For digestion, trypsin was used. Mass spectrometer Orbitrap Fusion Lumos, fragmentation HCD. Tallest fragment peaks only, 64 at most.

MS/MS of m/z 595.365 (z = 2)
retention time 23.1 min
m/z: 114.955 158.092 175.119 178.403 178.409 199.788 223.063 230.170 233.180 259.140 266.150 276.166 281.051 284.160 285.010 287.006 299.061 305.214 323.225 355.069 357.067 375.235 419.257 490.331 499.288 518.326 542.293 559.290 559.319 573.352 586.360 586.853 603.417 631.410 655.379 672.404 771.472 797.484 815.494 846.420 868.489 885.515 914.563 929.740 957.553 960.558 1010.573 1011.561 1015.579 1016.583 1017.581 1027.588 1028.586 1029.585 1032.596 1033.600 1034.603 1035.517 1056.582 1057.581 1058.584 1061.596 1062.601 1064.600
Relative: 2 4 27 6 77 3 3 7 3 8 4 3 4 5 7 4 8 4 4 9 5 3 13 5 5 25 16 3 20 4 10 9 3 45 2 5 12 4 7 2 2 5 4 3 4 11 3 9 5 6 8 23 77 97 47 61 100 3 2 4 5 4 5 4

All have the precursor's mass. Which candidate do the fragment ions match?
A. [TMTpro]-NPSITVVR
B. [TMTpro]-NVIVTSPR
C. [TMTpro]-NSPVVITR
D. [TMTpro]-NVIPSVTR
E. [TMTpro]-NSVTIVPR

D, i.e. [TMTpro]-NVIPSVTR. b and y ions with a match: 3 for A, 7 for B, 5 for C, 11 for D and 3 for E.

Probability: 0.99
Peaks accounted for:
m/z 158.09: y1-NH3+
m/z 175.12: y1+
m/z 259.14: y2-NH3+
m/z 266.15: internal PSV-H2O
m/z 276.17: y2+
m/z 284.16: internal PSV
m/z 305.21: tag ion
m/z 375.24: y3+
m/z 419.26: b1+
m/z 490.33: a2+
m/z 518.33: b2+
m/z 542.29: y5-NH3+
m/z 559.32: y5+
m/z 586.36: precursor-H2O++
m/z 586.85: precursor-NH3++
m/z 603.42: a3+
m/z 631.41: b3+
m/z 655.38: y6-NH3+
m/z 672.40: y6+
m/z 771.47: y7+
m/z 797.48: b5-H2O+
m/z 815.49: b5+
m/z 914.56: b6+